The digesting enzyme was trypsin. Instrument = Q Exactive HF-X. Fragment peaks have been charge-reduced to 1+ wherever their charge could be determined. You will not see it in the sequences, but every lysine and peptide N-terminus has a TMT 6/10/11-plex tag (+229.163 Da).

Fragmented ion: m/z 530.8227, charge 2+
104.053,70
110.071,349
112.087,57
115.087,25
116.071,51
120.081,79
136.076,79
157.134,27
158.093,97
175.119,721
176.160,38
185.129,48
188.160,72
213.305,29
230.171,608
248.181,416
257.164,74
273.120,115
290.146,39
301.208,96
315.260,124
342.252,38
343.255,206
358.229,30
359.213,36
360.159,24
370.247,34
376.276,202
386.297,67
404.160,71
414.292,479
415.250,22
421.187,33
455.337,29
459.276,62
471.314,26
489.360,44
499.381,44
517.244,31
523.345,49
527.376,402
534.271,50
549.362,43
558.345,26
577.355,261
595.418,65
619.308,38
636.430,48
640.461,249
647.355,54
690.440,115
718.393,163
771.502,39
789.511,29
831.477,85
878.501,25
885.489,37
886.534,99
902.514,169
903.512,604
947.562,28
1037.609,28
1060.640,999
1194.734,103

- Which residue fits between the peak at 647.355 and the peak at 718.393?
  Subtraction gives 71.038, which matches the residue mass of alanine (A) (71.037).

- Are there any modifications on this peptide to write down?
  None to report.

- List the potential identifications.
  LAILMDR
Confidence: 99%
Other possibilities: none found

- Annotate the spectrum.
  y1	175.12
y2	290.15
y3	421.19
y4	534.27
y5	647.36
y6	718.39
b1	343.26
b2	414.29
b3	527.38
b4	640.46
b5	771.50
b6	886.53
y1-17	158.09
y2-17	273.12
y3-17	404.16
y4-17	517.24
a1	315.26
a2	386.30
a3	499.38
prec	1060.64
internal LMD	360.16
immonium M	104.05
immonium R-17	112.09
intact tag	230.17